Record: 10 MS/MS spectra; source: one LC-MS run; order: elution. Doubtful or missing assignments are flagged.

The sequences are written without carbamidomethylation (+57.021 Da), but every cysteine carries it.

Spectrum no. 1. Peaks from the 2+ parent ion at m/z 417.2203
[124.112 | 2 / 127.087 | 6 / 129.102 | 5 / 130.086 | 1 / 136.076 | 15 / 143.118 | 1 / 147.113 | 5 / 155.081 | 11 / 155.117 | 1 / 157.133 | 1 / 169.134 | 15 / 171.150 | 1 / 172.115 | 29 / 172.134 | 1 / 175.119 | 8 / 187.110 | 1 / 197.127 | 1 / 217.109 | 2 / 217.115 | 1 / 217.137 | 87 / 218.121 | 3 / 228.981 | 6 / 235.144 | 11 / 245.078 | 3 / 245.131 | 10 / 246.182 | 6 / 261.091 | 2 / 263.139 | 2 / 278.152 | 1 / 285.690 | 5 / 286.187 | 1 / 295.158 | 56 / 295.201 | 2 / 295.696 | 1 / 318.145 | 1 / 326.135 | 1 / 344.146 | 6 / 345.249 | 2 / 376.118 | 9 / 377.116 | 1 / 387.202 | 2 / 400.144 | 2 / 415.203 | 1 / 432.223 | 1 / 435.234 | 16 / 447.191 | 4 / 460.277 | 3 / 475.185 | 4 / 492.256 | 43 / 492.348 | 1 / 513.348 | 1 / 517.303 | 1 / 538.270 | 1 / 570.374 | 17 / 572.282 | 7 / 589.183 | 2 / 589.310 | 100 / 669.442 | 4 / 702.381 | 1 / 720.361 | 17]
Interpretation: MLPGPYR
Est. probability: 0.40
Also possible: MIPGPYR 0.40; another sequence or form 0.20
Leucine and isoleucine cannot be told apart here.
Precursor neutral mass: 832.426 Da
Peak assignments (top candidate):
175.12,y1
435.23,y3
492.26,y4
589.31,y5
295.16,y5++
245.13,b2
572.28,y5-NH3
217.14,a2
127.09,int(PG-CO)
155.08,int(PG)
318.15,int(GPY)
136.08,imm Y

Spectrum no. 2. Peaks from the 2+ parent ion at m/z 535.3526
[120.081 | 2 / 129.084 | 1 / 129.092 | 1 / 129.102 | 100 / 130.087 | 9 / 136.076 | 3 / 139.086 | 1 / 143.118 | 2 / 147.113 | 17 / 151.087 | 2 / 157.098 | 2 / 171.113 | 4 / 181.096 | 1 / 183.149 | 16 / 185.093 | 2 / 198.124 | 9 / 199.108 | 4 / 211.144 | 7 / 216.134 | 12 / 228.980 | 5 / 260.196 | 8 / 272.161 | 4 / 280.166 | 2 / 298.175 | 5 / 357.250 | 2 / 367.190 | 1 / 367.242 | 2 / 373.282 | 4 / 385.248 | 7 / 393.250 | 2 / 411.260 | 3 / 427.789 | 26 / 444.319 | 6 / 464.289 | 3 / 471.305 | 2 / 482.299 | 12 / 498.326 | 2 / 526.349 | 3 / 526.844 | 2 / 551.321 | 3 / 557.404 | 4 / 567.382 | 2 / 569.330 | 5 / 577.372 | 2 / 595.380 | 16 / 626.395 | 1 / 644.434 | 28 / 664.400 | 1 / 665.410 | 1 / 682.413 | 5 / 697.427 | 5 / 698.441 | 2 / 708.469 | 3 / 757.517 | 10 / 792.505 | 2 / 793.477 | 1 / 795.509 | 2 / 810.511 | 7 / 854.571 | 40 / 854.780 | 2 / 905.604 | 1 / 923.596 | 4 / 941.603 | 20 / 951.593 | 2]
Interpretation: KSPISLALIK
Est. probability: 0.99
Modifications: none
Intensity explained: 84%
Precursor neutral mass: 1068.691 Da
Order not fixed by the main ion series: none
Peak assignments:
147.11,y1
260.20,y2
373.28,y3
444.32,y4
557.40,y5
644.43,y6
757.52,y7
854.57,y8
427.79,y8++
941.60,y9
471.31,y9++
216.13,b2
626.40,b6
697.43,b7
810.51,b8
923.60,b9
129.10,y1-H2O
130.09,y1-NH3
198.12,b2-H2O
199.11,b2-NH3
792.51,b8-H2O
793.48,b8-NH3
526.35,parent-H2O++
526.84,parent-NH3++
157.10,int(SP-CO)
183.15,int(PI-CO)
185.09,int(SP)
211.14,int(PI)
272.16,int(SLA)
280.17,int(SPI-H2O)
298.18,int(SPI)
411.26,int(PISL)
482.30,int(PISLA)
595.38,int(PISLAL)

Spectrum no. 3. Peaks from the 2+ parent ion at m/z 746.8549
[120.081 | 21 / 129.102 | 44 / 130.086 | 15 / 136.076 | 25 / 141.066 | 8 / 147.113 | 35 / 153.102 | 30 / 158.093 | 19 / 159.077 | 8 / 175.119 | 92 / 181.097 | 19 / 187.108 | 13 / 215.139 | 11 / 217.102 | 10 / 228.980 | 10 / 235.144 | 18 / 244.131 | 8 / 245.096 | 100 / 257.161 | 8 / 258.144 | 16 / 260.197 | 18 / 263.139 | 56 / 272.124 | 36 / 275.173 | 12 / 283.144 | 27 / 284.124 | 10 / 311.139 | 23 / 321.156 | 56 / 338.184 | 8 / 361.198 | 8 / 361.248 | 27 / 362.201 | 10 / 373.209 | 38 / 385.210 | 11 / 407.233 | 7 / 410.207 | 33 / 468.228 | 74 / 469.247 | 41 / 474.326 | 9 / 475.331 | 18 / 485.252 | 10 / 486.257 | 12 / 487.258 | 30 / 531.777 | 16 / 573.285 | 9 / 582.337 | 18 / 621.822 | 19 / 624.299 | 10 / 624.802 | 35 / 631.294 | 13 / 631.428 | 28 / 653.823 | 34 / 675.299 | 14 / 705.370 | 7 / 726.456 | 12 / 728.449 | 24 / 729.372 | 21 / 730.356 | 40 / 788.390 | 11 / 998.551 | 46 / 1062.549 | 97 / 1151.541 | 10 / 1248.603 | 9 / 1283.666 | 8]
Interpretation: GEPM[+15.9949]PSTM[+15.9949]ELIQK
Est. probability: 0.90
Modifications: oxidation on M4 and oxidation on M8
Intensity explained: 23%
Precursor neutral mass: 1491.695 Da
Order not fixed by the main ion series: G1-E2, P5-I11
Peak assignments:
147.11,y1
275.17,y2
1062.55,y9
531.78,y9++
653.82,y11++
284.12,b3
129.10,y1-H2O
130.09,y1-NH3
257.16,y2-H2O
258.14,y2-NH3
998.55,y9-CH4SO
621.82,y11-CH4SO++
159.08,a2

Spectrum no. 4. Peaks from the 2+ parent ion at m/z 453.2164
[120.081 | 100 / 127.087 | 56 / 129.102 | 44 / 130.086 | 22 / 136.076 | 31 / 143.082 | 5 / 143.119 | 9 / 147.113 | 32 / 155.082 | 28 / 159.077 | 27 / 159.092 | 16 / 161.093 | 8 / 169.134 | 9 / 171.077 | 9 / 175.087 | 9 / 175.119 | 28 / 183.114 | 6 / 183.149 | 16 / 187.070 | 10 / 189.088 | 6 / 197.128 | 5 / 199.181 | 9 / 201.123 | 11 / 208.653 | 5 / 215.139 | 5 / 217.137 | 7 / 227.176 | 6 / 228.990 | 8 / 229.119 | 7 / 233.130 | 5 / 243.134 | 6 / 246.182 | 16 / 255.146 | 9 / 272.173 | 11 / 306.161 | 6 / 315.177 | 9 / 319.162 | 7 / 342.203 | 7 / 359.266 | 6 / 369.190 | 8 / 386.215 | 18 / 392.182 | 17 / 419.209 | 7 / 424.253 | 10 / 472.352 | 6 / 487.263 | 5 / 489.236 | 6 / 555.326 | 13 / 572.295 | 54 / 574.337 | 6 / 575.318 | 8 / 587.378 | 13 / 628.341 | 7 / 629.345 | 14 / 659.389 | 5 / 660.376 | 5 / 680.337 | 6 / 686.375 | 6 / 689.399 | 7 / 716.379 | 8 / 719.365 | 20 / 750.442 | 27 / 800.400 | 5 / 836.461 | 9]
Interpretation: DAFWNPR
Est. probability: 0.85
Also possible: another sequence or form 0.15
Modifications: none
Intensity explained: 33%
Precursor neutral mass: 904.418 Da
Order not fixed by the main ion series: D1-A2
Peak assignments:
175.12,y1
272.17,y2
386.22,y3
572.30,y4
719.37,y5
187.07,b2
255.15,y2-NH3
369.19,y3-NH3
159.08,a2
120.08,imm F
159.09,imm W

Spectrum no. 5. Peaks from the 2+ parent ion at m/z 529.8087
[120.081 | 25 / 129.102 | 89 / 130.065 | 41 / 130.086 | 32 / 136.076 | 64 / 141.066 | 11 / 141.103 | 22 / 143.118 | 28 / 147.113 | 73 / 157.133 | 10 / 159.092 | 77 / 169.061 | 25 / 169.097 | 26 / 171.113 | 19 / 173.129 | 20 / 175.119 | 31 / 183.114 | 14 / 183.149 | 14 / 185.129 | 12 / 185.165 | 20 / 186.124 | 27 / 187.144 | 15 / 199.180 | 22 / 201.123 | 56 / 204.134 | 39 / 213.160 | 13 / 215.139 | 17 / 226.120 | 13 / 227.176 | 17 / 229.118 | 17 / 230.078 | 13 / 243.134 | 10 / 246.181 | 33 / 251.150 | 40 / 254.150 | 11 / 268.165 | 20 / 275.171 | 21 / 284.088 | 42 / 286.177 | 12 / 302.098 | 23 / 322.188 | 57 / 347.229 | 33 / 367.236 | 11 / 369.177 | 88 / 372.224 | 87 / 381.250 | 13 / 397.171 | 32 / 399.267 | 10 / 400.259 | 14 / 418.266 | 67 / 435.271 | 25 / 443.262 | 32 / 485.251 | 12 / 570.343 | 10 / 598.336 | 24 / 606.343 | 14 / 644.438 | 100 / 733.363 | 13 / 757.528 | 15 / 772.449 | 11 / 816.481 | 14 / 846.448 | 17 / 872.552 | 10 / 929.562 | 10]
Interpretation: EGDILIATVK
Est. probability: 0.99
Modifications: none
Intensity explained: 34%
Precursor neutral mass: 1057.603 Da
Order not fixed by the main ion series: none
Peak assignments:
147.11,y1
246.18,y2
347.23,y3
418.27,y4
644.44,y6
757.53,y7
872.55,y8
929.56,y9
302.10,b3
129.10,y1-H2O
130.09,y1-NH3
400.26,y4-H2O
169.06,b2-H2O
284.09,b3-H2O
397.17,b4-H2O
268.17,int(IAT-H2O)
286.18,int(IAT)
Likely interfering peptide: LHALYWDNMAPAGK, 3+, precursor 529.60. Ions: y2 204.13, b2 251.15, y3 275.17, b3 322.19, y4 372.22, b4 435.27, y5 443.26, b5 598.34

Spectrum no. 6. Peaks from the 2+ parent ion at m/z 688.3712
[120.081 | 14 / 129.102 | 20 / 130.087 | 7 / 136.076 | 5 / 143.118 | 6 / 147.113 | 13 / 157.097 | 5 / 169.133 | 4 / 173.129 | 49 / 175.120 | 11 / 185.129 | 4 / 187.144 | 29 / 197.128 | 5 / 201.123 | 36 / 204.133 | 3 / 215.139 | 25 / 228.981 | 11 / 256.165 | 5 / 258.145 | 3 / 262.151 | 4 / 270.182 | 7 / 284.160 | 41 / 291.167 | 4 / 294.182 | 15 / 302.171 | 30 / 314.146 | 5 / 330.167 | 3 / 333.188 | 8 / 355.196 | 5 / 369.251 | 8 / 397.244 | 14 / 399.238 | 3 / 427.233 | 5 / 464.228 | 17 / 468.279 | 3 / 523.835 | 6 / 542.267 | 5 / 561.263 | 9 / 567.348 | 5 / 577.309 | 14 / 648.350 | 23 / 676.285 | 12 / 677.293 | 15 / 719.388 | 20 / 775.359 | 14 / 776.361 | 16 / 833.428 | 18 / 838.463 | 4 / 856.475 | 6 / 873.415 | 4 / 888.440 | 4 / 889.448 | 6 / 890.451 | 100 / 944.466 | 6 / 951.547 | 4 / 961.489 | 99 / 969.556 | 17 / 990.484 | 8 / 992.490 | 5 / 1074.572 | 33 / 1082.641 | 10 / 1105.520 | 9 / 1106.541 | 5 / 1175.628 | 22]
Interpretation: SLTLAGNAAIMASR
Est. probability: 0.99
Modifications: none
Intensity explained: 67%
Precursor neutral mass: 1374.728 Da
Order not fixed by the main ion series: S1-L2
Peak assignments:
175.12,y1
262.15,y2
333.19,y3
464.23,y4
577.31,y5
648.35,y6
719.39,y7
833.43,y8
890.45,y9
961.49,y10
1074.57,y11
1175.63,y12
201.12,b2
302.17,b3
944.47,y10-NH3
284.16,b3-H2O
397.24,b4-H2O
468.28,b5-H2O
173.13,a2
185.13,int(LA)
187.14,int(LT-CO)
197.13,int(LT-H2O)
215.14,int(LT)
256.17,int(AAI)
314.15,int(AGNA)
Likely interfering peptide: VGIDTLVDGEAER, 2+, precursor 687.35. Ions: b2 157.10, b3 270.18, y5 561.26, y6 676.29, y7 775.36, y8 888.44

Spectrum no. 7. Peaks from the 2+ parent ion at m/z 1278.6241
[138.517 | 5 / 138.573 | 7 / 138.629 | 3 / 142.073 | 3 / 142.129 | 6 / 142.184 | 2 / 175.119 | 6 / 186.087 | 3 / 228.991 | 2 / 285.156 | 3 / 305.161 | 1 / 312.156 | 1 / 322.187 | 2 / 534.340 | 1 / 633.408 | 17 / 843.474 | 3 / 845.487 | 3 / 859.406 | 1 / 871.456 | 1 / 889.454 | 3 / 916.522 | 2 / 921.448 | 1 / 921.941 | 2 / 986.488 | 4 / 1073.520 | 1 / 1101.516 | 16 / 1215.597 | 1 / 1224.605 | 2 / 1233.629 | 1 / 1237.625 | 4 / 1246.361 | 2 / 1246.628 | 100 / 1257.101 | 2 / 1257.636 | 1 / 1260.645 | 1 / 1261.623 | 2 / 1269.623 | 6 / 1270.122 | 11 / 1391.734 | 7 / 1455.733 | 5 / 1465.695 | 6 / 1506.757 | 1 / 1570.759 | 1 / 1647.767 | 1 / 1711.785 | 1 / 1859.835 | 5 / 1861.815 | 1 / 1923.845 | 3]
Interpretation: GQVISTEREDGSSFM[+15.9949]APDVLVFR
Est. probability: 0.85
Also possible: GQVISTERDEGSSFM[+15.9949]APDVLVFR 0.05
The peaks leave doubt about the order of one residue pair.
Modifications: oxidation on M15
Intensity explained: 65%
Precursor neutral mass: 2555.234 Da
Order not fixed by the main ion series: G1-Q2, I4-E7, E9-M15, P17-D18, L20-V21
Peak assignments (top candidate):
175.12,y1
322.19,y2
534.34,y4
633.41,y5
845.49,y7
916.52,y8
921.45,y16++
186.09,b2
285.16,b3
871.46,b8
1923.85,b18
305.16,y2-NH3
1647.77,b16-CH4SO
1859.84,b18-CH4SO
843.47,a8
1246.63,parent-CH4SO++
1269.62,parent-H2O++
312.16,int(PDV)
921.94,y16++ 13C
1270.12,parent-H2O++ 13C

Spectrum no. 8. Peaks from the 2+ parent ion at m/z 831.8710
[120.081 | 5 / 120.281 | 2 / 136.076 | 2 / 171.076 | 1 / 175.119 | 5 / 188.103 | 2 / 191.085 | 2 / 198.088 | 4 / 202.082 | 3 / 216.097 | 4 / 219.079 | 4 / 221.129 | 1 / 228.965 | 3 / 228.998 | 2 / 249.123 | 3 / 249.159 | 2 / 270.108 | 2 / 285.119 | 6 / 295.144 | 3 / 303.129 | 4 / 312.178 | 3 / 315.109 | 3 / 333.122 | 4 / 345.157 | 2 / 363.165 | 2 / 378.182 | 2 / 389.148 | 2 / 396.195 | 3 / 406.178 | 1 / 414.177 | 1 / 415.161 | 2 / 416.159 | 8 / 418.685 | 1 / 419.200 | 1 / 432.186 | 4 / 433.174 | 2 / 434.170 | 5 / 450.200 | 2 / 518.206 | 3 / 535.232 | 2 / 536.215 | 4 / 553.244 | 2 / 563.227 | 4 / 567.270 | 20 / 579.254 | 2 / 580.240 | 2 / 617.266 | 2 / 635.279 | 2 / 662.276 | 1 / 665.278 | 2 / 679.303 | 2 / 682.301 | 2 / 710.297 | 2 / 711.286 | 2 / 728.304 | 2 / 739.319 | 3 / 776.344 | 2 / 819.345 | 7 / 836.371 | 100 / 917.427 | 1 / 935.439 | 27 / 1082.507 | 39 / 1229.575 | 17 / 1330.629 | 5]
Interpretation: MSNTFFVPGDMNFR
Est. probability: 0.99
Modifications: none
Intensity explained: 85%
Precursor neutral mass: 1661.727 Da
Order not fixed by the main ion series: M1-S2, M11-F13
Peak assignments:
175.12,y1
567.27,y4
682.30,y5
739.32,y6
836.37,y7
418.69,y7++
935.44,y8
1082.51,y9
1229.58,y10
1330.63,y11
219.08,b2
333.12,b3
434.17,b4
728.30,b6
419.20,y3-NH3
819.35,y7-NH3
917.43,y8-H2O
315.11,b3-H2O
416.16,b4-H2O
563.23,b5-H2O
710.30,b6-H2O
711.29,b6-NH3
191.09,a2
406.18,a4
188.10,int(NT-CO)
198.09,int(NT-H2O)
202.08,int(SN)
216.10,int(NT)
221.13,int(TF-CO)
249.12,int(TF)
270.11,int(PGD)
285.12,int(SNT-H2O)
295.14,int(FF)
303.13,int(SNT)
345.16,int(NTF-H2O)
363.17,int(NTF)
450.20,int(SNTF)
120.08,imm F

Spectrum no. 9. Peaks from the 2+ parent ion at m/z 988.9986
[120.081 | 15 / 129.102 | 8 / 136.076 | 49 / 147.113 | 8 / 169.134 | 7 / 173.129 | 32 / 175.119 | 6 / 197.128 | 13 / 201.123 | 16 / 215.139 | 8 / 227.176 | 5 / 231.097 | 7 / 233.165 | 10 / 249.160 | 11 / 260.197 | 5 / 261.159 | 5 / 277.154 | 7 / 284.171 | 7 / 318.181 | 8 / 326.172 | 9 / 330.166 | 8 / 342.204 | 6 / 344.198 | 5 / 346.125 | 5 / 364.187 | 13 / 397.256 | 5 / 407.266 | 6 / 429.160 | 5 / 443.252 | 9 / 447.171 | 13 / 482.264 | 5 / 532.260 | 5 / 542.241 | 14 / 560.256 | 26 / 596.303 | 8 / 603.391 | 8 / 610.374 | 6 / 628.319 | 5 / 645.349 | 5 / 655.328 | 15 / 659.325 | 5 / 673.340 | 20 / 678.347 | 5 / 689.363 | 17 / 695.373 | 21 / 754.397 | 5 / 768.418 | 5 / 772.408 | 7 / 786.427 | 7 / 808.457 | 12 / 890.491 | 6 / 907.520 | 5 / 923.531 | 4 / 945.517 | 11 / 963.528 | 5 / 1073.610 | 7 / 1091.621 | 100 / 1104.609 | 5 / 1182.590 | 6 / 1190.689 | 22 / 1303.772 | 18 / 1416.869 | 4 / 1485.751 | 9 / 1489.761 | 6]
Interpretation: NTYIGFVFQNYNLIDR
Est. probability: 0.40
Also possible: another sequence or form 0.60
Precursor neutral mass: 1975.983 Da
Peak assignments:
175.12,y1
1182.59,y9
1485.75,y12
120.08,imm F
136.08,imm Y

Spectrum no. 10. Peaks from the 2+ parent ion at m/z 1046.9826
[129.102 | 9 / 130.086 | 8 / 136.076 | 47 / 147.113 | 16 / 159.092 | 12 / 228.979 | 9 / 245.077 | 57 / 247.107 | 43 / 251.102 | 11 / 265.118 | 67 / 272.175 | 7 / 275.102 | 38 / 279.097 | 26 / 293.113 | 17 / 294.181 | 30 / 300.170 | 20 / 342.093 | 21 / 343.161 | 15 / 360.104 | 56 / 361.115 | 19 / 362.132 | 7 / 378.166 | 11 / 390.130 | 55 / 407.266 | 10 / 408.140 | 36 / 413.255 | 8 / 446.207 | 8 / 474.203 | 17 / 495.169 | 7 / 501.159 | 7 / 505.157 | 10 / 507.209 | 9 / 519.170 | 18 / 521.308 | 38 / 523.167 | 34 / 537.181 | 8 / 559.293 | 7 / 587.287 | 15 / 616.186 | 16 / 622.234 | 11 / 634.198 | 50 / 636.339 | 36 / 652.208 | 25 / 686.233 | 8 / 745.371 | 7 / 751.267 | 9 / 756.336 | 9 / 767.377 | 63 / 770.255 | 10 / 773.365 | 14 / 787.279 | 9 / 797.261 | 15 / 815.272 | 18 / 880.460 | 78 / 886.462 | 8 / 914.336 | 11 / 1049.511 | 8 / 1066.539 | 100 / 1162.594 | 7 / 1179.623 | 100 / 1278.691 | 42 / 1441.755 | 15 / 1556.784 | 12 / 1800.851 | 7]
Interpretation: EYDEDYVLWLMDNLFK
Est. probability: 0.99
Modifications: none
Intensity explained: 87%
Precursor neutral mass: 2091.951 Da
Order not fixed by the main ion series: E1-Y2
Peak assignments:
147.11,y1
294.18,y2
407.27,y3
521.31,y4
636.34,y5
767.38,y6
880.46,y7
1066.54,y8
1179.62,y9
1278.69,y10
1441.76,y11
1556.78,y12
1800.85,y14
293.11,b2
408.14,b3
537.18,b4
652.21,b5
815.27,b6
914.34,b7
129.10,y1-H2O
130.09,y1-NH3
1049.51,y8-NH3
1162.59,y9-NH3
275.10,b2-H2O
390.13,b3-H2O
519.17,b4-H2O
634.20,b5-H2O
797.26,b6-H2O
265.12,a2
787.28,a6
245.08,int(DE)
251.10,int(YD-CO)
272.18,int(LW-CO)
279.10,int(YD)
300.17,int(LW)
342.09,int(DED-H2O)
343.16,int(DNL)
360.10,int(DED)
361.12,int(MDN)
378.17,int(DYV)
413.26,int(LWL)
474.20,int(LMDN)
507.21,int(EDYV)
523.17,int(YDED)
136.08,imm Y
159.09,imm W

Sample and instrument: Proteins were proteolysed with trypsin. Run on Orbitrap Exploris 480, fragmented with HCD.